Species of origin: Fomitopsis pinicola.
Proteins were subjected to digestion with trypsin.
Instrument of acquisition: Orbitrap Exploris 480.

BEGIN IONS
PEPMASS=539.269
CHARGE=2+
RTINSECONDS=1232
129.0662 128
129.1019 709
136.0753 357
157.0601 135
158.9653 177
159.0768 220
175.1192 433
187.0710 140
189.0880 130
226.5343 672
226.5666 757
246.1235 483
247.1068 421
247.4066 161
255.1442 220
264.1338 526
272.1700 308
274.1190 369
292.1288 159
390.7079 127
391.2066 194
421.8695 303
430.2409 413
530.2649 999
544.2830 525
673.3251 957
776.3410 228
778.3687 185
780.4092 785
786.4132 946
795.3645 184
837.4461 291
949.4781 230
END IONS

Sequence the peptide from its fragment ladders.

Precursor m/z 539.269 at 2+ works out to 1076.523 Da neutral mass.

For the y series, read from the C-terminus and start from water plus a proton (19.018):
y1 175.1192: +156.1014 = R
y2 272.1700: +97.0508 = P
y4 430.2409: +158.0709 = a gap that fits A + S, or G + T (order open)
y5 544.2830: +114.0421 = N
y6 673.3251: +129.0421 = E
y7 786.4132: +113.0881 = L/I
y8 949.4781: +163.0649 = Y
Last y ion to MH+: 128.05 = Q

From these steps alone: QYLEN[158.0709]PR. L stands for leucine or isoleucine, which have the same mass.

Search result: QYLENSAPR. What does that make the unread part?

- SA: calculated 158.069, observed 158.0709
Calculated mass 1076.525 Da; observed 1076.523 Da.

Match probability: 99%
Interpreted peaks:
- y1 +R, 175.1192
- y2 +P, 272.1700
- y4 +SA, 430.2409
- y5 +N, 544.2830
- y6 +E, 673.3251
- y7 +L, 786.4132
- y8 +Y, 949.4781
- b2 +QY, 292.1288
- y2-17, 255.1442
- b2-18, 274.1190
- a2, 264.1338
- precursor-18^2, 530.2649
- int(SA), 159.0768
- Y immonium, 136.0753